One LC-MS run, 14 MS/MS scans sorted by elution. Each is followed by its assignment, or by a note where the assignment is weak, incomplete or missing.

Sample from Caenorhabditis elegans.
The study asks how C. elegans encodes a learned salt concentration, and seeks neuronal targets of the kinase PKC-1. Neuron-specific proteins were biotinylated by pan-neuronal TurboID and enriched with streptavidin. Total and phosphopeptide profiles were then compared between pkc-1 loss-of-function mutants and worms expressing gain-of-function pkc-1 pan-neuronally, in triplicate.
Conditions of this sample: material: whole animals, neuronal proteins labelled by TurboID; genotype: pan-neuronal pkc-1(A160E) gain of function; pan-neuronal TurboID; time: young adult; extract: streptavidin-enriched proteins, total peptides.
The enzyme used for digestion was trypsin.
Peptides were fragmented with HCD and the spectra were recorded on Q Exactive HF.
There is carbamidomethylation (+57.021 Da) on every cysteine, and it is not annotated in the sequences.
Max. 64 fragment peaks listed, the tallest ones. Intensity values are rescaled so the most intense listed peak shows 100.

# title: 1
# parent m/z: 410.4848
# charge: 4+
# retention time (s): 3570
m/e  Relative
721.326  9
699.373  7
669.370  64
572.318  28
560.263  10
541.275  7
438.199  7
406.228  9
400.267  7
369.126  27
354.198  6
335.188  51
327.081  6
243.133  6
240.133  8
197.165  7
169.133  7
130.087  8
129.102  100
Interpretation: KIEQTEKLPGDRPK
Estimated probability: 90%
From protein: Peptidyl-prolyl cis-trans isomerase 5 (cyn-5, P52013)
Protein positions: 166-179
Annotated peaks: 129.102: y1-H2O, 669.370: y6, 335.188: y6 2+, 572.318: y5, 406.228: p-NH3 4+, 130.087: y1-NH3, 400.267: y3, 699.373: y12 2+, 243.133: internal IE

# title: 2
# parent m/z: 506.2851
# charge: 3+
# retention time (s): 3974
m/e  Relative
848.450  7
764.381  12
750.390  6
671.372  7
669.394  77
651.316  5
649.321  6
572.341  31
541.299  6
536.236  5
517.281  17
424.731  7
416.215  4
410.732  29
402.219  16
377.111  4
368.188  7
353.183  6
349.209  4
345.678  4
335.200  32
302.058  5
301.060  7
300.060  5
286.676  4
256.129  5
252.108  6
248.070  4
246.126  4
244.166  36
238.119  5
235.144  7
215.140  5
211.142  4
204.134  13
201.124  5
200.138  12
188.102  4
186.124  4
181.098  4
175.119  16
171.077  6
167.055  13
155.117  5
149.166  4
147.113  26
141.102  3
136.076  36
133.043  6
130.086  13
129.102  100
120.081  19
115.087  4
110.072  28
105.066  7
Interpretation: AKFHHNIPPSALGK
Estimated probability: 90%
From protein: Large ribosomal subunit protein eL33 (rpl-35A, P49180)
Protein positions: 100-113
Annotated peaks: 129.102: y1-H2O, 669.394: y7, 335.200: y7 2+, 572.341: y6, 110.072: imm. H, 147.113: y1, 120.081: imm. F, 130.086: y1-NH3, 204.134: y2, 200.138: b2, 848.450: b7, 424.731: b7 2+, 368.188: b6 2+, 353.183: internal PPSA, 238.119: internal PSA-H2O, 256.129: internal PSA, 536.236: internal FHHN, 186.124: y2-H2O, 416.215: b7-NH3 2+, 286.676: y6 2+

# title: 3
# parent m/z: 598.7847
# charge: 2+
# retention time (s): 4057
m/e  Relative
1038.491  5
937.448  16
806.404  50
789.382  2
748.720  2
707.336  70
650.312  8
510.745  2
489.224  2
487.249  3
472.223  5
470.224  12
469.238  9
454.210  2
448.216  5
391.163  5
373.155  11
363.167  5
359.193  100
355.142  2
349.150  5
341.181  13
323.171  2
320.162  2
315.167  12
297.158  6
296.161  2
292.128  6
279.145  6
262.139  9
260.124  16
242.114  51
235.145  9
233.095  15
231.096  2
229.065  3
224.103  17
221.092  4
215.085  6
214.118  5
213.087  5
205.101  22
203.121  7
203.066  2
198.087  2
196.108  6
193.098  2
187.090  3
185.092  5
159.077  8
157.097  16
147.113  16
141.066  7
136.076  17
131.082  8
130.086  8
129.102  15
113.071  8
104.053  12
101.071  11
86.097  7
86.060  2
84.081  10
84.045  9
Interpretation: GTTMVGYQPDK
Estimated probability: 99%
From protein: Glutamate decarboxylase 1 (unc-25, G5EDB7)
Protein positions: 463-473
Annotated peaks: 359.193: y3, 707.336: y6, 242.114: b3-H2O, 806.404: y7, 205.101: internal TM-CO, 136.076: imm. Y, 937.448: y8, 147.113: y1, 260.124: b3, 157.097: internal VG, 129.102: y1-H2O, 233.095: internal TM, 341.181: y3-H2O, 104.053: imm. M, 470.224: y4-NH3, 101.071: imm. Q, 373.155: b4-H2O, 84.081: imm. K-NH3, 262.139: y2, 469.238: y4-H2O, 84.045: imm. Q-NH3, 131.082: a2, 159.077: b2, 650.312: y5, 130.086: y1-NH3, 141.066: b2-H2O, 215.085: internal TM-H2O, 292.128: internal YQ, 1038.491: y9, 185.092: internal PD-CO, 472.223: b5-H2O, 349.150: internal GYQ, 213.087: internal PD, 391.163: b4, 363.167: a4, 448.216: internal VGYQ, 221.092: internal GY, 487.249: y4, 193.098: internal GY-CO, 510.745: y9-H2O 2+, 789.382: y7-NH3, 320.162: internal VGY

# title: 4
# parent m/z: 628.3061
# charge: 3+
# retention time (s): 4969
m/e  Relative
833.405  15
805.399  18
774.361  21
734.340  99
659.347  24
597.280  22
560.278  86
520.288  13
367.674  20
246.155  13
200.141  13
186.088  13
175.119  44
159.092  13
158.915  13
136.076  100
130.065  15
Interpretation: SSVKENEYLVHCYVR
Estimated probability: 90%
From protein: YKT6 (Yeast v-SNARE) homolog (ykt-6, Q9TXZ9)
Protein positions: 59-73
Annotated peaks: 136.076: imm. Y, 734.340: y5, 175.119: y1, 597.280: y4, 774.361: b7, 367.674: y5 2+, 805.399: y12 2+, 833.405: y6

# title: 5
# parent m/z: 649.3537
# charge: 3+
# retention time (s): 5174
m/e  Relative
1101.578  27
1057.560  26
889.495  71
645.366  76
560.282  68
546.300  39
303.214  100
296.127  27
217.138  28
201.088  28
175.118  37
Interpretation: [Gln->pyro-Glu]-QLPRPQVSPDTVVQDKR
Estimated probability: 90%
From protein: 6-phosphogluconate dehydrogenase, decarboxylating (T25B9.9, Q17761)
Protein positions: 302-318
Annotated peaks: 303.214: y2, 645.366: y5, 889.495: b8, 546.300: y4, 175.118: y1, 1101.578: b10, 1057.560: y9

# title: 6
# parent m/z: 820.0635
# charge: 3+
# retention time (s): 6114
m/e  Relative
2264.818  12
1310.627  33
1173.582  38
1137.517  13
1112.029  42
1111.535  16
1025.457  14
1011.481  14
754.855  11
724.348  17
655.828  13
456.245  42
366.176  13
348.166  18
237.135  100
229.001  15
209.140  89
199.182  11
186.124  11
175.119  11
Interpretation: HVEVQVFGDHHGNYVHLWER
Estimated probability: 90%
From protein: Methylcrotonoyl-CoA carboxylase subunit alpha, mitochondrial (mccc-1, O45430)
Protein positions: 225-244
Annotated peaks: 237.135: b2, 209.140: a2, 456.245: internal VEVQ, 1173.582: y9, 1310.627: y10, 348.166: b3-H2O, 724.348: y11 2+, 1111.535: y18 2+, 1011.481: b9, 366.176: b3, 655.828: y10 2+, 175.119: y1

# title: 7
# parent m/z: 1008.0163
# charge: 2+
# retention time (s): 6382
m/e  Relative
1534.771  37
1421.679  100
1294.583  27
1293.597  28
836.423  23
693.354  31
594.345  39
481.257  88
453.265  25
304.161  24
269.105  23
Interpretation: IVMHIKEDQIDFLEER
Estimated probability: 90%
From protein: Heat shock protein 90 (hsp-90, Q18688)
Protein positions: 174-189
Annotated peaks: 1421.679: y11, 481.257: b4, 594.345: b5, 1534.771: y12, 693.354: y5, 1293.597: y10, 453.265: a4, 304.161: y2, 269.105: internal MH, 836.423: y13 2+

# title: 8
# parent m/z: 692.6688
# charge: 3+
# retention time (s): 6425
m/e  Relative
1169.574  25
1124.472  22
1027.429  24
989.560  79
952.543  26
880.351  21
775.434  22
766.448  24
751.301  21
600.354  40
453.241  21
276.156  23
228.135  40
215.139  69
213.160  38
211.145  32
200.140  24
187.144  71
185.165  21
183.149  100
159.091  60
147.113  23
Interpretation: INVKPVDWPFEEGSSDEK
Estimated probability: 90%
From protein: Multifunctional protein pyr-1 (pyr-1, Q18990)
Protein positions: 1367-1384
Annotated peaks: 159.091: imm. W, 228.135: b2, 952.543: b8, 766.448: b7, 1027.429: y9, 200.140: a2, 147.113: y1, 276.156: y2, 1124.472: y10, 880.351: y8, 751.301: y7

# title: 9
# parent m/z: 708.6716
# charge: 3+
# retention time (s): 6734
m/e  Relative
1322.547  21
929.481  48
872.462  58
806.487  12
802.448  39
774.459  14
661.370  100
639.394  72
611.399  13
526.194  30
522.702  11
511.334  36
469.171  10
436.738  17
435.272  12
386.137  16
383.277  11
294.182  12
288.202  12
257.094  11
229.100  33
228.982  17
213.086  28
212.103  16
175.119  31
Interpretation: RILQQYPDQCSFYMFK
Estimated probability: 90%
From protein: Lipid droplet localized protein (ldp-1, Q9GZE9)
Protein positions: 301-316
Annotated peaks: 639.394: b5, 802.448: b6, 511.334: b4, 1322.547: y10, 774.459: a6, 611.399: a5, 294.182: y2, 383.277: b3

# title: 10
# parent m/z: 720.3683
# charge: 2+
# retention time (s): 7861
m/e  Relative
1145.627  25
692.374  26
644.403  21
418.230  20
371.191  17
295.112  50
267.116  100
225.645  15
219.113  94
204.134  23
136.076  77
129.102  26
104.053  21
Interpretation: YMMEQILIDVGK
Estimated probability: 90%
From protein: UDP-glucose 4-epimerase (gale-1, Q564Q1)
Protein positions: 163-174
Annotated peaks: 267.116: a2, 136.076: imm. Y, 295.112: b2, 129.102: y1-H2O, 1145.627: y10, 204.134: y2, 644.403: y6, 104.053: imm. M, 418.230: y4, 371.191: internal EQI

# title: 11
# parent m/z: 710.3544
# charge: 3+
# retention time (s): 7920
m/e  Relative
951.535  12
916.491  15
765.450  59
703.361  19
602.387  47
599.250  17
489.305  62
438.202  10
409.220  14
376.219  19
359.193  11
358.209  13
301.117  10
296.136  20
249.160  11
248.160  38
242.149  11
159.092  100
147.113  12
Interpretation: IGTSNYLENEGWYILQTK
Estimated probability: 90%
From protein: Acetylcholine receptor subunit alpha-type des-2 (des-2, O76554)
Protein positions: 193-210
Annotated peaks: 159.092: imm. W, 489.305: y4, 765.450: y6, 602.387: y5, 248.160: y2, 376.219: y3, 358.209: y3-H2O, 147.113: y1, 951.535: y7, 242.149: internal LQ, 359.193: b4, 301.117: internal NEG

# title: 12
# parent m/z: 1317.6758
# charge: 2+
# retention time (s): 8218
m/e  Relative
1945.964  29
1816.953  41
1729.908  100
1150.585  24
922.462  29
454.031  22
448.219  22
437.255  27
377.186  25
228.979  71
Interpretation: AAAYALQESPVVNAVLDENEIVYR
Estimated probability: 90%
From protein: Dihydrolipoyllysine-residue succinyltransferase component of 2-oxoglutarate dehydrogenase complex, mitochondrial (dlst-1, O45148)
Protein positions: 299-322
Annotated peaks: 1729.908: y15, 1816.953: y16, 1945.964: y17, 922.462: y7, 437.255: y3, 377.186: b4, 1150.585: y9, 448.219: b5

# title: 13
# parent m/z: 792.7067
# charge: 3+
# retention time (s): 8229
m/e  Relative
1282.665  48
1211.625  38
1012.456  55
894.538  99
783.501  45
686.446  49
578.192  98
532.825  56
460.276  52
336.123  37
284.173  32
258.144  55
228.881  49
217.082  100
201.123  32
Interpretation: TDSSAELMQMADQTEIDLLHK
Estimated probability: 60%
Annotated peaks: 217.082: b2, 1282.665: y11, 1211.625: y10, 284.173: y2

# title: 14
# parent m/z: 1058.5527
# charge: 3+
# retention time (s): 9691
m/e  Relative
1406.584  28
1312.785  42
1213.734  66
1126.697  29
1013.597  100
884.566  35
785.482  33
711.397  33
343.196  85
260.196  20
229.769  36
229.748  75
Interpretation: TIQPGTLCMDSSTIDQIVSLEVAQAAALLK
Estimated probability: 90%
From protein: Probable 3-hydroxyisobutyrate dehydrogenase, mitochondrial (B0250.5, Q9XTI0)
Protein positions: 84-113
Annotated peaks: 1013.597: y10, 343.196: b3, 1213.734: y12, 1312.785: y13, 884.566: y9, 785.482: y8, 711.397: b7, 1126.697: y11, 260.196: y2